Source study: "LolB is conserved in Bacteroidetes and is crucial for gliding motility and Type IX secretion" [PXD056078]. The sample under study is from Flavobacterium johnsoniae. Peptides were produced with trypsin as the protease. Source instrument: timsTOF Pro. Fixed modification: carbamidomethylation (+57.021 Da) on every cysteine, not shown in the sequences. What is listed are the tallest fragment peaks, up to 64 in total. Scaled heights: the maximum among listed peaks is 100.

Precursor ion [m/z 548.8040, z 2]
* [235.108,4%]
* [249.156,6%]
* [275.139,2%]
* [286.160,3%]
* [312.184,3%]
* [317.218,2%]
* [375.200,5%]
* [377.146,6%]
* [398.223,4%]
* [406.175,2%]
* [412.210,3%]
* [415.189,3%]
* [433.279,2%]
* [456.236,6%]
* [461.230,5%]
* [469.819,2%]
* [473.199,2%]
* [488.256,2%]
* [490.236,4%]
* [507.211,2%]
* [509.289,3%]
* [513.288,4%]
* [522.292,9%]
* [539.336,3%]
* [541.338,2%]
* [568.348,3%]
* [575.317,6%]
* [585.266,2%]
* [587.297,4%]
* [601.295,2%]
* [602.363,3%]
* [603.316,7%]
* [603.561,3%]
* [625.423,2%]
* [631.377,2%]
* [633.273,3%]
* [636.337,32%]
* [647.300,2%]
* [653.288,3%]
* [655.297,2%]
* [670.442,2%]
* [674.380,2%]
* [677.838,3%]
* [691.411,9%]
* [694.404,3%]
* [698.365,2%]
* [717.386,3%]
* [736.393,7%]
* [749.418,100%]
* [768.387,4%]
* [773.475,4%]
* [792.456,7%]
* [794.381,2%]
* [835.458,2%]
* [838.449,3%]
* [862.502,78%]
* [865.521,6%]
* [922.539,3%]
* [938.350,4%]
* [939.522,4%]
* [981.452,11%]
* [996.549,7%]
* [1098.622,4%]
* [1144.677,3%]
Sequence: AYIINDFLK (high)
Molecular formula: C53H81N11O14
Theoretical neutral mass: 1095.5964 Da
Mass error: -2.7 ppm
Cleavages seen: 5 of 8
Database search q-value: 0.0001
Protein match: VCBS repeat-containing protein (SAMN05444388_10894, A0A1M5RC92)
Protein's organism: Flavobacterium johnsoniae
Peak labels:
* 522.292 = y4+
* 636.337 = y5+
* 749.418 = y6+
* 862.502 = y7+
* 513.288 = y8++
* 235.108 = b2+
* 575.317 = b5+
* 377.146 = int NDF